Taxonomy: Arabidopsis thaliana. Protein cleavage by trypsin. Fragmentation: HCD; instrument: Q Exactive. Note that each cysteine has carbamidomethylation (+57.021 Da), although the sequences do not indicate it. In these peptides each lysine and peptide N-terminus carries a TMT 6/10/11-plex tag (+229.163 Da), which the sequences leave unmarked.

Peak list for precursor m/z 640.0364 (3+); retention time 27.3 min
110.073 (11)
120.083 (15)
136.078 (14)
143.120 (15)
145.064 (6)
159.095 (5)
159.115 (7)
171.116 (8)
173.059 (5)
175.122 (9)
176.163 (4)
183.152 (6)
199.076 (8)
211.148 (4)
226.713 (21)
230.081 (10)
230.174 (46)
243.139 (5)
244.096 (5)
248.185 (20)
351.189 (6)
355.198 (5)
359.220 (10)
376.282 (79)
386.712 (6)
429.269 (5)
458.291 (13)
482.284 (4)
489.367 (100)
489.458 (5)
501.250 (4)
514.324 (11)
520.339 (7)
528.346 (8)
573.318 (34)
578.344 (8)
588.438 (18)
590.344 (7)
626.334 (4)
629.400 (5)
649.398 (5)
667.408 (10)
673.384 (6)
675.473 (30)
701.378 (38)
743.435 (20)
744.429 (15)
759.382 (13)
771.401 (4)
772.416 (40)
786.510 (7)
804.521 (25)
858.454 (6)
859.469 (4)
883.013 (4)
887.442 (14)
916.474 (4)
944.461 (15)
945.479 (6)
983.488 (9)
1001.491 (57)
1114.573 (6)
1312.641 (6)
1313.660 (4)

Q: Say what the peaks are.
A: y1 +K (376.28), y2 +I (489.37), y3 +V (588.44), y4 +S (675.47), y5 +E (804.52), y11++ (673.38), b1 +E (359.22), b2 +V (458.29), b3 +D (573.32), b4 +Q (701.38), b5 +A (772.42), b6 +N(+0.98) (887.44), b7 +G (944.46), b8 +G (1001.49), b9 +I (1114.57), y5-H2O (786.51), b8-H2O (983.49), b11-H2O (1312.64), a5 (744.43), a7 (916.47), internal GI-CO (143.12), internal N(+0.98)G-CO (145.06), internal GI (171.12), internal N(+0.98)G (173.06), internal N(+0.98)GG (230.08), internal IE (243.14), internal DQ (244.10), intact tag (230.17), b7 isotope (945.48), b11-H2O isotope (1313.66)

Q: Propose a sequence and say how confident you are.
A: EVDQAN(+0.98)GGIESVIK
How sure: 0.99

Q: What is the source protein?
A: MICOS complex subunit MIC60, mitochondrial (MIC60, Q9ASV5), residues 576 to 589; the same sequence is also encoded elsewhere (other genes: 3).